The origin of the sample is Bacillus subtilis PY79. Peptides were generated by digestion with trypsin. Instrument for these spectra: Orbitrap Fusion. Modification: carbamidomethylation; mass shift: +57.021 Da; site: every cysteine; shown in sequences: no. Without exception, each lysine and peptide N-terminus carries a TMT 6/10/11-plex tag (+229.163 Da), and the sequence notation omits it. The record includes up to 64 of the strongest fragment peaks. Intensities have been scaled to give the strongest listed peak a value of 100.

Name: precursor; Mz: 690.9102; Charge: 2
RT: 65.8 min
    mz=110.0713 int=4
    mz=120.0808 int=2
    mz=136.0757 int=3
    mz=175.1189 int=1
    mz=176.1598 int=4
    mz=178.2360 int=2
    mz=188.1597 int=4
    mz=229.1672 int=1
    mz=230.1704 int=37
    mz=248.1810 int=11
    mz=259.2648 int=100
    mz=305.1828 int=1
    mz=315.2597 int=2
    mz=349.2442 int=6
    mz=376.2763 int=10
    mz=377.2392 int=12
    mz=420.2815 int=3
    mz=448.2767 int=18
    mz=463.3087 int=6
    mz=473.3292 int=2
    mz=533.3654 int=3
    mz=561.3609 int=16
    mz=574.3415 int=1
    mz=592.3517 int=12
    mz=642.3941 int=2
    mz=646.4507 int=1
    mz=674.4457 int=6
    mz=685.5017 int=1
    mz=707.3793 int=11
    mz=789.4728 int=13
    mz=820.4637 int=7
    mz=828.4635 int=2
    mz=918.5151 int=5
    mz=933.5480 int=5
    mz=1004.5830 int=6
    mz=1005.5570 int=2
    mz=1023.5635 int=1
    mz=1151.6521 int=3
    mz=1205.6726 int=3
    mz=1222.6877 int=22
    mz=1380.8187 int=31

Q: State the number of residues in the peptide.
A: The peptide has 8 residues.

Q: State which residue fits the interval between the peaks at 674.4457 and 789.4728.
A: Delta = 115.0271; match: aspartate (D) (residue mass 115.0269).

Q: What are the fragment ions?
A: {"cleaved tag": 230.1704, "precursor": 1380.8187, "b2": 448.2767, "b3": 561.3609, "b5": 789.4728, "y3": 592.3517, "b1": 377.2392, "y4": 707.3793, "y1": 376.2763, "y5": 820.4637, "y2": 463.3087, "b4": 674.4457, "y7": 1004.5830, "a1": 349.2442, "y6": 933.5480, "b6": 918.5151, "a3": 533.3654, "a2": 420.2815, "imm. F": 120.0808, "b7": 1005.5570, "y3-H2O": 574.3415, "a4": 646.4507}

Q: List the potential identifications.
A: FALIDESK [0.99]

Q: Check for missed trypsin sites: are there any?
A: No missed sites.

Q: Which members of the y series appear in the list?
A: y1, y2, y3, y4, y5, y6 and y7.